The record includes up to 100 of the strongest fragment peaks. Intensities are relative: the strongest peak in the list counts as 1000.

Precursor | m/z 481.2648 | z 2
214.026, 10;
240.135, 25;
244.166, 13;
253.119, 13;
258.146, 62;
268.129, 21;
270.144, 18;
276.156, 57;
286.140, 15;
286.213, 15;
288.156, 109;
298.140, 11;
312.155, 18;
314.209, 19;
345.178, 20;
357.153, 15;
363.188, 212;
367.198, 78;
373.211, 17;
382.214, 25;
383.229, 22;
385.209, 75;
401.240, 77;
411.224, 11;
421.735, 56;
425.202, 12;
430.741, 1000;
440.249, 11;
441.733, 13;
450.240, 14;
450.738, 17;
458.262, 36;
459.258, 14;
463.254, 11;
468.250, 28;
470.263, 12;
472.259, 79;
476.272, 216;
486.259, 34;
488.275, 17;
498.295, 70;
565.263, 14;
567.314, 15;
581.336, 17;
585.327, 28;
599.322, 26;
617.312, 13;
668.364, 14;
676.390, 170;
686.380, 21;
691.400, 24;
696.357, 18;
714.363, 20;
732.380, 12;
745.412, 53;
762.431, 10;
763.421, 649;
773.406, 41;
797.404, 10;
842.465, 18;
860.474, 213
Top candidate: TPSK[+72.0211]LSEK
ID confidence: 90%
Molecular formula: C41H72N10O16; Calculated monoisotopic mass: 960.5128 Da; Mass error: +2.4 ppm; Cleavages seen: 6 of 7; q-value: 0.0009; Source protein: Lymphokine-activated killer T-cell-originated protein kinase (PBK, Q96KB5); Organism: Homo sapiens; Measured neutral mass: 960.515 Da; Residues the ladder does not order: E7-K8
What each peak is:
ion	m/z
y7 2+	430.741
y6	763.421
y4	476.272
y7	860.474
y3	363.188
y5	676.390
internal SK[+72.0211]	288.156
parent-H2O 2+	472.259
internal PSK[+72.0211]-H2O	367.198
internal SK[+72.0211]L	401.240
internal PSK[+72.0211]	385.209
internal PSK[+72.0211]L	498.295
a3	258.146
y2	276.156
y7-H2O 2+	421.735
y6-H2O	745.412
y4-H2O	458.262
b4	486.259
b4-H2O	468.250
internal PSK[+72.0211]LS	585.327
y6 2+	382.214
internal SK[+72.0211]L-H2O	383.229
b6	686.380
b3-H2O	268.129
internal PSK[+72.0211]LSE	714.363
y3-H2O	345.178
internal K[+72.0211]L	314.209
y7-H2O	842.465
internal SK[+72.0211]-H2O	270.144
b5-H2O	581.336
y6-H2O 2+	373.211
internal SK[+72.0211]LS	488.275
internal K[+72.0211]L-CO	286.213
b3	286.140
b6-H2O	668.364
b7-H2O	797.404

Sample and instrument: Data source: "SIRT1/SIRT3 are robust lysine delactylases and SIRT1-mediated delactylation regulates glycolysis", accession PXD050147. The sample was obtained from Homo sapiens. Protein cleavage by trypsin. The fragmentation method was HCD, and the measurements were made on Q Exactive HF.